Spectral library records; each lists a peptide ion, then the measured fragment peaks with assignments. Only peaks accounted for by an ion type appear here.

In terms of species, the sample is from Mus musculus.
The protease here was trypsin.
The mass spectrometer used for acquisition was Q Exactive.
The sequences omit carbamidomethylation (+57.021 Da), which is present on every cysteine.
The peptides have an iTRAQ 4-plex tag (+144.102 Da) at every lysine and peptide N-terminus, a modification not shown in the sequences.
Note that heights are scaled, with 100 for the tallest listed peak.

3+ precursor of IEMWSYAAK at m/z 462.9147
- 104.053	4 "immonium M"
- 136.076	85 "immonium Y"
- 145.108	33 "whole tag"
- 159.092	21 "immonium W"
- 230.198	5 "a1"
- 258.193	11 "b1"
- 291.215	100 "y1"
- 362.252	49 "y2"
- 387.236	27 "b2"
- 433.289	36 "y3"
- 490.284	6 "a3"
- 500.265	9 "b3-H2O"
- 518.276	26 "b3"
- 596.353	10 "y4"
- 676.363	5 "a4"
- 683.382	4 "y5"
- 704.358	4 "b4"
- 773.378	13 "b5-H2O"
- 791.388	5 "b5"
Estimated confidence: confident

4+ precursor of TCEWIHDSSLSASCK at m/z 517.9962
- 110.071	12 "immonium H"
- 131.082	4 "int SA-CO"
- 141.066	7 "int SA-H2O"
- 145.108	9 "whole tag"
- 159.076	3 "int SA"
- 159.092	2 "immonium W"
- 226.127	4 "y2++"
- 253.093	6 "int HD"
- 269.642	4 "y3++"
- 291.215	100 "y1"
- 451.246	21 "y2"
- 486.230	7 "b6++"
- 535.231	9 "b3"
- 538.278	20 "y3"
- 543.744	17 "b7++"
- 578.255	6 "b8-H2O++"
- 587.260	10 "b8++"
- 609.316	3 "y4"
- 621.771	18 "b9-H2O++"
- 630.776	8 "b9++"
- 678.315	3 "b10-H2O++"
- 693.315	4 "a4"
- 721.310	15 "b4"
- 721.829	8 "b11-H2O++"
- 834.393	14 "b5"
Estimated confidence: confident

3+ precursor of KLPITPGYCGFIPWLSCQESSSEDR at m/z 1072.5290
- 120.081	37 "immonium F"
- 133.043	13 "immonium C(cam)"
- 136.076	35 "immonium Y"
- 145.108	11 "whole tag"
- 155.081	18 "int PG"
- 159.092	18 "immonium W"
- 175.119	49 "y1"
- 218.059	18 "int CG"
- 256.144	55 "int PW-CO"
- 284.139	76 "int PW"
- 290.147	35 "y2"
- 318.144	22 "int PGY"
- 365.128	18 "int CGF"
- 397.222	12 "int IPW"
- 412.286	22 "b5-H2O++"
- 417.306	36 "b1"
- 421.291	25 "b5++"
- 478.175	13 "int PGYC"
- 498.328	48 "b7++"
- 502.396	18 "a2"
- 506.219	11 "y4"
- 530.391	90 "b2"
- 579.860	17 "b8++"
- 659.875	12 "b9++"
- 680.284	29 "y6"
- 682.266	13 "int PGYCGF"
- 688.387	14 "b10++"
- 712.533	25 "a4"
- 740.528	67 "b4"
- 809.326	13 "y7"
- 813.581	11 "a5"
- 823.565	100 "b5-H2O"
- 841.575	54 "b5"
- 937.386	15 "y8"
- 995.650	19 "b7"
- 1097.416	15 "y9"
- 1158.713	16 "b8"
- 1184.448	60 "y10"
- 1297.532	27 "y11"
- 1580.664	49 "y13"
Estimated confidence: confident

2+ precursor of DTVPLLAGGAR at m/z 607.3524
- 145.108	26 "whole tag"
- 158.092	6 "y1-NH3"
- 175.119	25 "y1"
- 186.087	5 "int AGG"
- 246.156	6 "y2"
- 260.136	12 "b1"
- 324.229	4 "int PLL"
- 343.174	8 "b2-H2O"
- 360.200	5 "y4"
- 361.183	23 "b2"
- 431.236	4 "y5"
- 432.258	12 "a3"
- 460.252	20 "b3"
- 544.320	6 "y6"
- 657.406	6 "y7"
- 737.432	6 "y8-NH3"
- 754.457	100 "y8"
- 853.527	6 "y9"
- 954.572	16 "y10"
Estimated confidence: confident